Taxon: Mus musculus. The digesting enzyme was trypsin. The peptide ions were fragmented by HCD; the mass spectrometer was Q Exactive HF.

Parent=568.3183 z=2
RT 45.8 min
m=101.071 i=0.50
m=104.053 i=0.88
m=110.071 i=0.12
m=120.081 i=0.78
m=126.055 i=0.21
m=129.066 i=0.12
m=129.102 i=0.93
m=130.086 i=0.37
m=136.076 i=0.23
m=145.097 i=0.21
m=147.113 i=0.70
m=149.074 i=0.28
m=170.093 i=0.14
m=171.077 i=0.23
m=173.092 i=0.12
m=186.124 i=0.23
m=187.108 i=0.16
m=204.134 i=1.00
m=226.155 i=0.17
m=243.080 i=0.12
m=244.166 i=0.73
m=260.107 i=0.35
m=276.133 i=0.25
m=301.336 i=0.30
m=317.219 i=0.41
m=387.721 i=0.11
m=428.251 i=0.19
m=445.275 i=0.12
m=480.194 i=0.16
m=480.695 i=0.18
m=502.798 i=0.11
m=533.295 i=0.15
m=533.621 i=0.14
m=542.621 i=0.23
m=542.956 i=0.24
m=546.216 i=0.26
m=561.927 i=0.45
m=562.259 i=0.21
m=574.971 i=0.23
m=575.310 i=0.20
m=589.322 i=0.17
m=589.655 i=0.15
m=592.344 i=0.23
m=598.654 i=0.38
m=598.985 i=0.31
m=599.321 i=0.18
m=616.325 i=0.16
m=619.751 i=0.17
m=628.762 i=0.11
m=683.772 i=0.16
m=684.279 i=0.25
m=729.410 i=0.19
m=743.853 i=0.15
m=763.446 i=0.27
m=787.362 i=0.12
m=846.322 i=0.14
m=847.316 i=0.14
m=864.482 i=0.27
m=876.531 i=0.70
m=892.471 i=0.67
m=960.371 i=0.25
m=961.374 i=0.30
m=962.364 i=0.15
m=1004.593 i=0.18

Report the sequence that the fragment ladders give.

Precursor m/z 568.3183, charge 2+, neutral mass 1134.622 Da.

The y ladder begins at 19.018 (water plus a proton) and is read from the C-terminus:
y1 147.113: +128.095 = K
y2 244.166: +97.053 = P
y(n) 763.446: +519.280 = a gap (residues unknown)
y(n) 876.531: +113.085 = L/I
y(n) 1004.593: +128.062 = Q
The gap from the last y ion to the whole peptide (MH+) is 131.04, which corresponds to M

Reading the b ions from the N-terminus, with a proton (1.007) as the start:
b2 260.107: +259.100 = a mass that would fit C + R, or M + Q
b(n) 616.325: +356.218 = a gap (residues unknown)
b(n) 729.410: +113.085 = L/I
b(n) 892.471: +163.061 = Y
The whole peptide (MH+ - H2O) lies 225.15 above the last b ion, matching a mass that would fit K + P

Given the precursor mass, the b ion at 616.325 and the y ion at 763.446 break bonds that are 243.13 apart: a mass that would fit D + K, or R + S

These steps get as far as MQL<243.13>LYPK, leaving the gaps open. L is written for L/I.

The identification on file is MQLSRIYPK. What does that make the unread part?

243.13 Da is SR, whose residues add up to 243.133.
Its calculated mass is 1134.622 Da, and the precursor gives 1134.622.

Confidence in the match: 99%
Identified fragments: imm Q at 101.071, imm M at 104.053, y1-H2O+ at 129.102, y1-NH3+ at 130.086, imm Y at 136.076, y1+ at 147.113, y2-H2O+ at 226.155, b2-NH3+ at 243.080, y2+ at 244.166, b2+ at 260.107, y8++ at 502.798, b5+ at 616.325, b6+ at 729.410, y6+ at 763.446, a7+ at 864.482, y7+ at 876.531, b7+ at 892.471, y8+ at 1004.593